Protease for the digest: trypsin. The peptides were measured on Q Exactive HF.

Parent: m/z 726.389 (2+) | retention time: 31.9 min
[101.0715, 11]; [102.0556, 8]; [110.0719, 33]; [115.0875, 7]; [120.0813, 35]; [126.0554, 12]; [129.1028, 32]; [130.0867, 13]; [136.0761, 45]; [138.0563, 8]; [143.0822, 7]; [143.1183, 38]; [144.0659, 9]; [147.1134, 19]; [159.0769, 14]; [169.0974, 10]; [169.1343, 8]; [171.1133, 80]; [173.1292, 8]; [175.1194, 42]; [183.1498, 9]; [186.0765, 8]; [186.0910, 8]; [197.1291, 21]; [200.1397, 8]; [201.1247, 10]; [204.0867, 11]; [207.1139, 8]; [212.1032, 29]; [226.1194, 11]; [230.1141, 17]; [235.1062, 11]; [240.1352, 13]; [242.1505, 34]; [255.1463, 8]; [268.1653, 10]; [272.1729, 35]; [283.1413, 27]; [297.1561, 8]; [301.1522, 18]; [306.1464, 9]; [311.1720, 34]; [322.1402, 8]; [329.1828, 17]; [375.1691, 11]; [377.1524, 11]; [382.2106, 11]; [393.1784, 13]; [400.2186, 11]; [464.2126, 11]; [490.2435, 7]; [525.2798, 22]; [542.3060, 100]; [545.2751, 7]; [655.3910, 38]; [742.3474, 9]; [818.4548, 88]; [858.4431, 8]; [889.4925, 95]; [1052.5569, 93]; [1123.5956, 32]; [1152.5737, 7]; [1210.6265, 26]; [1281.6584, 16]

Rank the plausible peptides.
VAASAYAYIPQAAR (0.99)

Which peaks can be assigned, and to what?
immonium Q	101.0715
int(AA-CO)	115.0875
immonium Y	136.0761
int(AA)	143.0822
a2	143.1183
int(AS)	159.0769
b2	171.1133
y1	175.1194
int(AY-CO)	207.1139
int(AAS-H2O)	212.1032
int(PQ)	226.1194
int(AAS)	230.1141
int(AY)	235.1062
b3	242.1505
int(PQA)	297.1561
int(AASA)	301.1522
int(AYA)	306.1464
b4-H2O	311.1720
int(SAY)	322.1402
b4	329.1828
b5-H2O	382.2106
int(ASAY)	393.1784
b5	400.2186
y5-NH3	525.2798
y5	542.3060
b6-H2O	545.2751
y6	655.3910
y7	818.4548
y8	889.4925
y9	1052.5569
y10	1123.5956
y11	1210.6265
y12	1281.6584

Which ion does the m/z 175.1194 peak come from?
Peak at m/z 175.1194, assigned y1: the last residue (R), charge 1+.

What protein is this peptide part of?
Vitellogenin A (VgA, A0A1L5LBJ0, Locusta migratoria), residues 28 to 41.

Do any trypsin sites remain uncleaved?
None were missed.